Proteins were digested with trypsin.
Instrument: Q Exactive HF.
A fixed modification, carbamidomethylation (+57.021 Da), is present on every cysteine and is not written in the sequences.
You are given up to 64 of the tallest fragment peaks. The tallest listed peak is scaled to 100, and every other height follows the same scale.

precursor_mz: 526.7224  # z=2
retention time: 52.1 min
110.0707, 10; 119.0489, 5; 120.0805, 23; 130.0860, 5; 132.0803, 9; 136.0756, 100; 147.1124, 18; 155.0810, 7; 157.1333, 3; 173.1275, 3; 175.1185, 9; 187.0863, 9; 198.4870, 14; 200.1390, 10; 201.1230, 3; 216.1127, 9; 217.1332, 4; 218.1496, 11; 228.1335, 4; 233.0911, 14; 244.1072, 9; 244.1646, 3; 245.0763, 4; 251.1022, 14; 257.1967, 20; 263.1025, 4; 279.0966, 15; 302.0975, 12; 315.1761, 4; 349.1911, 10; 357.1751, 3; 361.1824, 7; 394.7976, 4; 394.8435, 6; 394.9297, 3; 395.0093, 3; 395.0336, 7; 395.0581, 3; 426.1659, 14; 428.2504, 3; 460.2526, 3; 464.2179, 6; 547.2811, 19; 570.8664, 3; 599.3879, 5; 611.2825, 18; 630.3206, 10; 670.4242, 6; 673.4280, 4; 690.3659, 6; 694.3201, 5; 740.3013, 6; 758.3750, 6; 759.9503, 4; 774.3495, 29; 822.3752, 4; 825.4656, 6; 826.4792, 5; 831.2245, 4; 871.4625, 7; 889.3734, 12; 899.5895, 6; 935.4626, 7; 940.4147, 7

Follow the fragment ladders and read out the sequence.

A precursor at m/z 526.7224 with charge 2+ means a neutral mass of 1051.430 Da.

Stepping through the y ions from the C-terminus, beginning from water plus a proton (19.018):
y1 147.1124: +128.0946 = K
y2 218.1496: +71.0372 = A
y3 349.1911: +131.0415 = M
y4 464.2179: +115.0268 = D
y5 611.2825: +147.0646 = F
y6 774.3495: +163.0670 = Y
y7 889.3734: +115.0239 = D
The whole peptide (MH+) lies 163.06 above the last y ion, matching Y

The assignment is YDYFDMAK, and calculation gives its mass as 1051.432 Da.

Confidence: 0.99
Peaks accounted for: y1 (147.11), y2 (218.15), y3 (349.19), y4 (464.22), y5 (611.28), y6 (774.35), y7 (889.37), b2 (279.10), y1-NH3 (130.09), y2-H2O (200.14), y2-NH3 (201.12), a2 (251.10), int(FD) (263.10), int(DYF) (426.17), immonium F (120.08), immonium Y (136.08)
Further peaks fit a co-eluting peptide: GWDEGVIQM(+15.99)SVGER (3+), giving y1 (175.12), b2 (244.11), y3 (361.18), y4 (460.25), y5 (547.28), y6 (694.32), y7 (822.38), y8 (935.46)